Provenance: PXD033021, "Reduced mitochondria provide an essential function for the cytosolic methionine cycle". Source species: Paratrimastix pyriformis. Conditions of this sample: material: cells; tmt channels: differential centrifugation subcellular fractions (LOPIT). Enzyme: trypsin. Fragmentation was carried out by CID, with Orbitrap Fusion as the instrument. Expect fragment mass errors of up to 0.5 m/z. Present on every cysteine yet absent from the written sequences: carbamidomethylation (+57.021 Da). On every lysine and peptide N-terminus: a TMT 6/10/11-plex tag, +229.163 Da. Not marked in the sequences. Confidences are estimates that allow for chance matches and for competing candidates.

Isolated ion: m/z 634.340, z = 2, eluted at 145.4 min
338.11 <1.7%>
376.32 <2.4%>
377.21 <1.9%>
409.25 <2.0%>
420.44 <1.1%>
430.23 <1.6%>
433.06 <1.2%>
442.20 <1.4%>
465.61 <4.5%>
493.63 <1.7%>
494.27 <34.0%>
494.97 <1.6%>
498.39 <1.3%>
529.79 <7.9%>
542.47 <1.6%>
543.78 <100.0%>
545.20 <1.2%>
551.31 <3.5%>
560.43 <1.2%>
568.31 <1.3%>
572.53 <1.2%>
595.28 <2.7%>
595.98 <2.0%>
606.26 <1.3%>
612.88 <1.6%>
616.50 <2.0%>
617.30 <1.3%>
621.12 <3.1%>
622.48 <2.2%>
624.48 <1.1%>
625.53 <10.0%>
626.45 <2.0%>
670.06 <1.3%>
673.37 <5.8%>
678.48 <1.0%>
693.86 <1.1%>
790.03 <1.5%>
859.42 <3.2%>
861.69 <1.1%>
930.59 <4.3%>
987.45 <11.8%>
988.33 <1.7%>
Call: ICAVWAGVY
Estimated probability: 0.85
Chemical formula: C57[13C]4H91N12[15N]O14S
Observed mass: 1266.665 Da
Order not fixed by the main ion series: I1-V4, V8-Y9
Ion assignments: y4 409.25, y5 595.28, parent-H2O^2 625.53, b4 673.37, b5 859.42, b6 930.59, b7 987.45, b7+i 988.33